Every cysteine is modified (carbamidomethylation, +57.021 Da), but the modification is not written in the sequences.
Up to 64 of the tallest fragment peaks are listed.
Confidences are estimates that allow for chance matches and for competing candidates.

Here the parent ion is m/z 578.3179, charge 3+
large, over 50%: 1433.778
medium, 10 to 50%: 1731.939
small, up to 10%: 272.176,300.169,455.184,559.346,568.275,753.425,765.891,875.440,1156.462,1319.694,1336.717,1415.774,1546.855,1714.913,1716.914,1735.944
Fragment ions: 272.176 a2 | 300.169 b2 | 559.346 y4 | 568.275 int. PQNDL | 753.425 y6 | 1319.694 y11-NH3 | 1336.717 y11 | 1415.774 y12-H2O | 1433.778 y12 | 1546.855 y13
Putative IDs:
1) WLPQNDLLGHPK[+86.0368]TK, less likely
Precursor neutral mass: 1731.932 Da

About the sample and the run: Species: Mus musculus. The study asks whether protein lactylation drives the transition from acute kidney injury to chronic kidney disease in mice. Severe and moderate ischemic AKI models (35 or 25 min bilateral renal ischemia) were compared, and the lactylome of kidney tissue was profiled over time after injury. Sample conditions: material: kidney. Protease: trypsin. Measured on timsTOF Pro. The software merged each recognised isotope cluster into one peak at charge 1.